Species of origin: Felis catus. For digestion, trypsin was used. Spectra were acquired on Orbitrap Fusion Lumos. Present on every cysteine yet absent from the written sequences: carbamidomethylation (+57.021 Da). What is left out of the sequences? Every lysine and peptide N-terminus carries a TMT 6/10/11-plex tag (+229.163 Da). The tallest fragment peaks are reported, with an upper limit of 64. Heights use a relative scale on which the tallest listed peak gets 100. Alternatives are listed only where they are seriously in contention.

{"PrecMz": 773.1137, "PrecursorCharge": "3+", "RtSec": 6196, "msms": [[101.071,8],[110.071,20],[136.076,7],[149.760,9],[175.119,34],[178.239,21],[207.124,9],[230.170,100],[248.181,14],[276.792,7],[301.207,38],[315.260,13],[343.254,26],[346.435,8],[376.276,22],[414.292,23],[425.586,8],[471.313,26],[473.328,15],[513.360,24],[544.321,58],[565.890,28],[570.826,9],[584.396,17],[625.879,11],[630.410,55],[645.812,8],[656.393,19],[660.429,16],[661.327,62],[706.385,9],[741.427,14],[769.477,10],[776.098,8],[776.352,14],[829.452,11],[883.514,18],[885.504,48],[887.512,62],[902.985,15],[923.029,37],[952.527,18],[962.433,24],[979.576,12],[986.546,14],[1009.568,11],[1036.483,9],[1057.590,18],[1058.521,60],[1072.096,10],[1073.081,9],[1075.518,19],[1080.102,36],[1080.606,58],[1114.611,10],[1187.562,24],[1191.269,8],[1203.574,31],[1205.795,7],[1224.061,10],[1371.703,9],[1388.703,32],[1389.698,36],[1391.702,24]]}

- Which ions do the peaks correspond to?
  y1 +R: 175.119
y5: 544.321
y10: 1058.521
y11 +E: 1187.562
y13^2 +IK: 829.452
y14^2 +F: 902.985
y15^2 +V: 952.527
b1 +A: 301.207
b2 +I: 414.292
b3 +V: 513.360
b4 +F: 660.429
b6^2 +IK: 565.890
b7^2 +E: 630.410
b12^2: 887.512
b13^2 +A: 923.029
b14^2 +L: 979.576
immonium Q: 101.071
tag ion: 230.170

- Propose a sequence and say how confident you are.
  AIVFIKEPSSQDALQGR
P(correct): 0.99
Competing matches: none

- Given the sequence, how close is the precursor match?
  Compared with the calculated m/z (773.1142), the error amounts to -0.6 ppm.

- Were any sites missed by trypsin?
  Count: 1. Location: after K6.

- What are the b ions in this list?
  b1, b2, b3, b4, b6, b7, b12, b13 and b14.